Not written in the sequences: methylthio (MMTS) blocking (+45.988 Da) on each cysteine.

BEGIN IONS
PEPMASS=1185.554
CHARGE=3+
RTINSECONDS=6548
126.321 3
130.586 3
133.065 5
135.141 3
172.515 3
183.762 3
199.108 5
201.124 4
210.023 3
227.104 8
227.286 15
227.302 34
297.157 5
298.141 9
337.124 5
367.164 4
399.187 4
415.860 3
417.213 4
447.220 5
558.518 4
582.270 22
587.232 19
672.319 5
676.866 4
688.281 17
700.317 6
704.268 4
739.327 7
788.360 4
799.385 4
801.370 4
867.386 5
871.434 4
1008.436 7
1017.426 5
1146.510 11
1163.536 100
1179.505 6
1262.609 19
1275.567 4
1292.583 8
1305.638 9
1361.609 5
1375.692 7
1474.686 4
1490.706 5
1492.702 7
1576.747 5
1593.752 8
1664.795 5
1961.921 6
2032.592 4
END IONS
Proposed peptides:
1) GPFEFSDEVGNISITPEASSDIVPAQQYEANDK, fairly confident, 90%
Modified residues: none | Calculated monoisotopic mass: 3553.6373 Da | Observed mass: 3553.640 Da | Order not fixed by the main ion series: G1-V9, G10-N11, S13-I14, P16-A18, P24-Q26, Y28-E29, A30-K33
Annotation:
199.108: internal TP
201.124: internal IS
227.104: internal PE
297.157: internal PAQ
298.141: internal PEA
399.187: internal TPEA
447.220: y(4)
582.270: y(10)(2+)
587.232: internal PEASSD
739.327: y(6)
867.386: y(7)
1008.436: b(9)
1146.510: y(10)-NH3
1163.536: y(10)
1179.505: b(11)
1262.609: y(11)
1275.567: b(12)-NH3
1292.583: b(12)
1361.609: b(13)-H2O
1375.692: y(12)
1474.686: b(14)-H2O
1490.706: y(13)
1492.702: b(14)
1593.752: b(15)
1664.795: y(15)
1961.921: y(18)

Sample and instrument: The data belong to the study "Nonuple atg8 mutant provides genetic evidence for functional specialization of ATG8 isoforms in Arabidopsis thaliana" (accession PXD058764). The sample was prepared from Arabidopsis thaliana. Recorded for this sample: strain: Col-0; material: seedlings, 7-day-old; extract: streptavidin pull-down of biotinylated proteins, on-bead trypsin digest. Digest: trypsin. MS/MS on Orbitrap Exploris 480, fragmentation by HCD.